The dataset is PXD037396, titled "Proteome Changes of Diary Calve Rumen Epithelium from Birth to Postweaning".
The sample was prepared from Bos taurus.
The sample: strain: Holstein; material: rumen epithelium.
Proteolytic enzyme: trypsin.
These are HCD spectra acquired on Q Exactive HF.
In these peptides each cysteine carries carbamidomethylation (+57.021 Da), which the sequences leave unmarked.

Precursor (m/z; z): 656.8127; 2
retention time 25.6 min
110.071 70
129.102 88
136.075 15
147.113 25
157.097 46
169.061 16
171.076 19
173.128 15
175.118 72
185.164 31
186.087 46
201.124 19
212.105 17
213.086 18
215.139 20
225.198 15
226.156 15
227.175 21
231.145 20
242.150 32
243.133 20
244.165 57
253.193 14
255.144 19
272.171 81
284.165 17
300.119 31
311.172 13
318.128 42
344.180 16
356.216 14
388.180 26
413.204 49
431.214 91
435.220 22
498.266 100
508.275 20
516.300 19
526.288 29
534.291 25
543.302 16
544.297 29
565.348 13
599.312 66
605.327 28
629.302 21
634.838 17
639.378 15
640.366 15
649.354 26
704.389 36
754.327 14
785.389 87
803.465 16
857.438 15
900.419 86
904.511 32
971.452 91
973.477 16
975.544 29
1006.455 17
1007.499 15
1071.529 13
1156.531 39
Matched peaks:
129.102 → a(2)
157.097 → b(2)
175.118 → y(1)
255.144 → y(2)-NH3
272.171 → y(2)
498.266 → y(4)
599.312 → y(5)
785.389 → y(6)
900.419 → y(7)
971.452 → y(8)
1156.531 → y(10)
Proposed peptide: GVGQADWTPEPR
Posterior probability: 99%
Error: -7.5 ppm
Explained intensity: 37%
Backbone bonds with an ion: 8 of 11
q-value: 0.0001
Protein: Tankyrase 1 binding protein 1 (TNKS1BP1, A0A3Q1N4H7)
Stretches of unproven order: G1-V2, G3-Q4, P9-E10